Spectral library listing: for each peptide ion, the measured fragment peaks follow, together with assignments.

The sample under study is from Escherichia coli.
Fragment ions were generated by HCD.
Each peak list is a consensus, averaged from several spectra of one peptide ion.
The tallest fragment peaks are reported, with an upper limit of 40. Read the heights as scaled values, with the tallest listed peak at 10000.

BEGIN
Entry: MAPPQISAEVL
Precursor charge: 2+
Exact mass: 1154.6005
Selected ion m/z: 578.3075
723.367[10000]
925.445[5381] (b9)
436.256[4587] (internal PPQI)
231.170[4312] (y2)
323.171[3560] (internal PPQ)
638.332[3267] (b6)
822.435[3218]
497.203[3181]
356.070[3083]
279.134[3076]
288.119[2971] (internal SAE)
355.070[2351]
175.089[2314] (a2)
185.165[2181]
203.085[2057] (b2)
796.402[1877] (b8)
201.087[1826]
354.181[1631]
523.288[1610] (internal PPQIS)
374.196[1584]
698.422[1342]
175.119[1300]
229.119[1285]
525.251[1246] (b5)
201.124[1237]
399.232[1221]
187.108[1149]
387.187[1078] (internal SAEV)
610.340[1000] (a6)
508.003[995]
408.262[977]
239.095[971]
244.166[877]
707.354[868] (b7-H2O)
428.036[862]
167.056[842]
214.155[802]
794.425[736]
183.113[714]
1024.512[685] (b10)
END
Posterior probability: 99%